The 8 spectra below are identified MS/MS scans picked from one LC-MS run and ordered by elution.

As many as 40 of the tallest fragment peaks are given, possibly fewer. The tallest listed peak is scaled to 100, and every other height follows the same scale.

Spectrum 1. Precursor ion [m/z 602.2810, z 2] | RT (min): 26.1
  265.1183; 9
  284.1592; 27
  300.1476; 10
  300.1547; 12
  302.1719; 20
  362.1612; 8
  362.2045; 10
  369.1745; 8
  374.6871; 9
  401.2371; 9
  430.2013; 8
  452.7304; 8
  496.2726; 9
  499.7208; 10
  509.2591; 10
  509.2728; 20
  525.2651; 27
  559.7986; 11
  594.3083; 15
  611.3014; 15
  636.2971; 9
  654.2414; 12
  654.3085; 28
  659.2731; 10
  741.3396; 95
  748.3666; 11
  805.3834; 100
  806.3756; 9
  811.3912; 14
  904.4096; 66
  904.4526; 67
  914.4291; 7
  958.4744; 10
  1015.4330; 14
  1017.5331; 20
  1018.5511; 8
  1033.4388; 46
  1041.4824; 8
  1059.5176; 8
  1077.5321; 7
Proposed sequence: GLEYSEYQSK, probability 99%
Modifications: none
Molecular formula: C53H78N12O20
Monoisotopic mass: 1202.5455 Da
Peak assignments: y3 +QSK (362.2045); y4 +Y (525.2651); y5 +E (654.3085); y6 +S (741.3396); y7 +Y (904.4096); y8 +E (1033.4388); b3 +GLE (300.1547); y5-H2O (636.2971); y8-H2O (1015.4330)

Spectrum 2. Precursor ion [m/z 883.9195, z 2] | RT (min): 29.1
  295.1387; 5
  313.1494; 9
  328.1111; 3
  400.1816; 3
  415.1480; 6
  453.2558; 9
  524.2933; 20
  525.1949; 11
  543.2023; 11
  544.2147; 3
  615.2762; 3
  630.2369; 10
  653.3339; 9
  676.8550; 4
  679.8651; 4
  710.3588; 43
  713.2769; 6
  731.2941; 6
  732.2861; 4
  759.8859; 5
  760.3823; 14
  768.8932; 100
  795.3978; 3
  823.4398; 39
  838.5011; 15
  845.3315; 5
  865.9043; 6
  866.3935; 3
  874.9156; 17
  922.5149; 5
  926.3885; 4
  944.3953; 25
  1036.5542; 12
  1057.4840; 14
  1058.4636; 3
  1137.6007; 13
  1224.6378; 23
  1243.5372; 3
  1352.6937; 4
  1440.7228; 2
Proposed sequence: TM(+15.99)HDALC(+57.02)VVASIYDR, probability 90%
Modifications: oxidation on M2 and carbamidomethylation on C7
Molecular formula: C74H119N21O25S2
Monoisotopic mass: 1765.8127 Da
Peak assignments: y5 (653.3339); y7 +VA (823.4398); y8 +V (922.5149); y13²⁺ (759.8859); b7 (845.3315); b8 +V (944.3953); b8-H2O (926.3885); prec-H2O²⁺ (874.9156)

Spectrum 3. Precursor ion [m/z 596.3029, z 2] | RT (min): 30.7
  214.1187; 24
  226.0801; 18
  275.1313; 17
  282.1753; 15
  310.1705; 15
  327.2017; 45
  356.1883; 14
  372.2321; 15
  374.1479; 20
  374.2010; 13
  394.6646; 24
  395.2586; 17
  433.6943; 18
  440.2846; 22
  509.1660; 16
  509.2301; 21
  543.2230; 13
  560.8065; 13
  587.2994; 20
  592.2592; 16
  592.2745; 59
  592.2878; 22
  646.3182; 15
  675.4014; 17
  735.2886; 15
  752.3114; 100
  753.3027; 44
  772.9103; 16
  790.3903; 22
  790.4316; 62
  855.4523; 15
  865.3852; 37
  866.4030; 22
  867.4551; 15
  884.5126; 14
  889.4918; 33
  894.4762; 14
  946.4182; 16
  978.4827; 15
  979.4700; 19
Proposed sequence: VNIIC(+57.02)PTC(+57.02)SK, probability 90%
Modifications: carbamidomethylation on C5 and carbamidomethylation on C8
Molecular formula: C49H86N14O16S2
Monoisotopic mass: 1190.5788 Da
Peak assignments: y5 (592.2745); y6 +C(+57.02) (752.3114); y7 +I (865.3852); y8 +I (978.4827); b2 +VN (214.1187); b3 +I (327.2017); b4 +I (440.2846); y6-NH3 (735.2886); b3-NH3 (310.1705); prec-H2O²⁺ (587.2994)

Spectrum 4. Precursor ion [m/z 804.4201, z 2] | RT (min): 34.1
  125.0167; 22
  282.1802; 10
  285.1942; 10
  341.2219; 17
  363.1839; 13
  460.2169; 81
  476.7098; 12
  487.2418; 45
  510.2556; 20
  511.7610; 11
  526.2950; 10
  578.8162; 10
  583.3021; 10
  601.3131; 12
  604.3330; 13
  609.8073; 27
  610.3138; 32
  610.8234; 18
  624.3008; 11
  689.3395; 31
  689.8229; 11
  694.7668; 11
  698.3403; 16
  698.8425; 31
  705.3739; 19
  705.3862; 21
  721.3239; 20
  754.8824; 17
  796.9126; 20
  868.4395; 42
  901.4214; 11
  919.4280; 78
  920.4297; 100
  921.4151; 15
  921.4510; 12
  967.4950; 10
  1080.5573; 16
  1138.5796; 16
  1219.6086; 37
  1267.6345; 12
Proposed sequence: VLQEGNVYTIQDTK, probability 99%
Modifications: none
Molecular formula: C70H114N18O25
Monoisotopic mass: 1606.8203 Da
Peak assignments: y3 +DTK (363.1839); y5 +IQ (604.3330); y6 +T (705.3739); y7 +Y (868.4395); y8 +V (967.4950); y10 +GN (1138.5796); y11 +E (1267.6345); y12²⁺ +Q (698.3403); y13²⁺ +L (754.8824); b3 +VLQ (341.2219); y12-H2O²⁺ (689.3395); y12-NH3²⁺ (689.8229); b5-NH3 (510.2556); b6-NH3 (624.3008)

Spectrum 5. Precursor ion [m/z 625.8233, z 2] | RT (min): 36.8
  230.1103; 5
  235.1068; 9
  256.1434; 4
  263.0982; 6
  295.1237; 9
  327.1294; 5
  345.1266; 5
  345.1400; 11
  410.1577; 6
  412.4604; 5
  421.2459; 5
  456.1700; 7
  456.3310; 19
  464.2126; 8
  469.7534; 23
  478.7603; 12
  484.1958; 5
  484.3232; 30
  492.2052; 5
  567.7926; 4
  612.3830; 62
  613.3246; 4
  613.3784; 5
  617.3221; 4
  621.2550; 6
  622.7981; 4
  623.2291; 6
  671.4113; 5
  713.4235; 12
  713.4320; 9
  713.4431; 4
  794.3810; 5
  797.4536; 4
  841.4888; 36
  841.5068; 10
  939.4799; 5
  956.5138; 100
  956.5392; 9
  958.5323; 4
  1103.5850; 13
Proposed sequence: RITIQTQDFE, probability 99%
Modifications: none
Molecular formula: C54H87N15O19
Monoisotopic mass: 1249.6303 Da
Peak assignments: y3 +DFE (410.1577); b4 (484.3232); b5 +Q (612.3830); b6 +T (713.4320); b7 +Q (841.4888); b7²⁺ (421.2459); b8 +D (956.5138); b8²⁺ (478.7603); b9 +F (1103.5850); y5-H2O (621.2550); b8-NH3 (939.4799); b8-H2O²⁺ (469.7534); a4 (456.3310); int(TQD-H2O) (327.1294); int(TQD) (345.1400); int(TQDF) (492.2052)

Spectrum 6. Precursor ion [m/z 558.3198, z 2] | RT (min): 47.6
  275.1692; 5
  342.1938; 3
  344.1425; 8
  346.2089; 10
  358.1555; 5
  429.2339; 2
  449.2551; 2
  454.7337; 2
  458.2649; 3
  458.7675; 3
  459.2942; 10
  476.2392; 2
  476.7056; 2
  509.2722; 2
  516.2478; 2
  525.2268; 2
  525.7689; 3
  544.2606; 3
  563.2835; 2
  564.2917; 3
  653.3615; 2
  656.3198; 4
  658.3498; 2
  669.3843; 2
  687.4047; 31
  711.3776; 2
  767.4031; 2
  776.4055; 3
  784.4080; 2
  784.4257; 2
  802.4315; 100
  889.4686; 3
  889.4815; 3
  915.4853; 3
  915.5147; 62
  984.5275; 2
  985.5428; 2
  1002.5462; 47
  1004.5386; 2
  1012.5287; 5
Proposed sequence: LSIDEVIAGAK, probability 99%
Modifications: none
Molecular formula: C49H86N12O17
Monoisotopic mass: 1114.6234 Da
Peak assignments: y3 +GAK (275.1692); y4 +A (346.2089); y5 +I (459.2942); y7 +EV (687.4047); y8 +D (802.4315); y9 +I (915.5147); y9²⁺ (458.2649); y10 +S (1002.5462); b4 (429.2339); y8-H2O (784.4257); y9-H2O²⁺ (449.2551); y10-H2O (984.5275); y9²⁺ 13C (458.7675)

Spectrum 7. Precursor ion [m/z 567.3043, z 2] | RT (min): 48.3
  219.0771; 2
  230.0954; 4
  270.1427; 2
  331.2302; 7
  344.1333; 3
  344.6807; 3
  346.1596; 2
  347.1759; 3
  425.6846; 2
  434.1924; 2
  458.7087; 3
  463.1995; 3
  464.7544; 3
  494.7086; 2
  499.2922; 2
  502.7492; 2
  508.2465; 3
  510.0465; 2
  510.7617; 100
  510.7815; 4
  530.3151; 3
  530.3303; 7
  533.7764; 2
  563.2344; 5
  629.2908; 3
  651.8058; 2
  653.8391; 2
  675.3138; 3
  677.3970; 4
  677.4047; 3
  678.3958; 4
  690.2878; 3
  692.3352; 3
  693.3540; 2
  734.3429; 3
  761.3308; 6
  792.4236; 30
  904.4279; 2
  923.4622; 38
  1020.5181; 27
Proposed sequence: IPMDFAQALK, probability 99%
Modifications: none
Molecular formula: C52H84N12O14S
Monoisotopic mass: 1132.5951 Da
Peak assignments: y3 +ALK (331.2302); y5 +AQ (530.3303); y6 +F (677.3970); y7 +D (792.4236); y8 +M (923.4622); y9 +P (1020.5181); y9²⁺ (510.7617); b6 (675.3138); int(PMDFAQ) (690.2878)

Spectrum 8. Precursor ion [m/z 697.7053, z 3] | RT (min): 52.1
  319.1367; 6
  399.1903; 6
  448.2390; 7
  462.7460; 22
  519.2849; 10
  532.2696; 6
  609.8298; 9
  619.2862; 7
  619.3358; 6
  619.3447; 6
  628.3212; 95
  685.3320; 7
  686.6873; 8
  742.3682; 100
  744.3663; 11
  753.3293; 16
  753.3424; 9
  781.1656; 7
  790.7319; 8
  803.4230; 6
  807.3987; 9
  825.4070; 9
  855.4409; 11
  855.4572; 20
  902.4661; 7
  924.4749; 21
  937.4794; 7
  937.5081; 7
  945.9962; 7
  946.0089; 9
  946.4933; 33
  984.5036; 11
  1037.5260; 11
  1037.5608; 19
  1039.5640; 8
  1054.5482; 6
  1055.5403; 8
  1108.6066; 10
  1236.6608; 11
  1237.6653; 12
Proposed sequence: TVTDVAHTVIAQINPQMPR, probability 90%
Modifications: none
Molecular formula: C90H151N27O28S
Monoisotopic mass: 2090.0943 Da
Peak assignments: y5 (628.3212); y6 +N (742.3682); y7 +I (855.4572); y9 +AQ (1054.5482); y17²⁺ (945.9962); b8 (825.4070); b9 +V (924.4749); b9²⁺ (462.7460); b10 +I (1037.5608); b10²⁺ (519.2849); b11 +A (1108.6066); b12 +Q (1236.6608); y9-NH3 (1037.5260); y17-NH3²⁺ (937.4794); b4-H2O (399.1903); b8-H2O (807.3987); b12-H2O²⁺ (609.8298); b12 13C (1237.6653)

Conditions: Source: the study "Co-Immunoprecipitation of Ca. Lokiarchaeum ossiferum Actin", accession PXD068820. Sample organism: Candidatus Lokiarchaeum ossiferum. Recorded for this sample: material: formaldehyde-crosslinked cell lysate; treatment: anti-Lokiactin antibody pull-down; extract: immunoprecipitation, on-bead digest. The enzyme used for digestion was trypsin. The instrument in this experiment was timsTOF HT.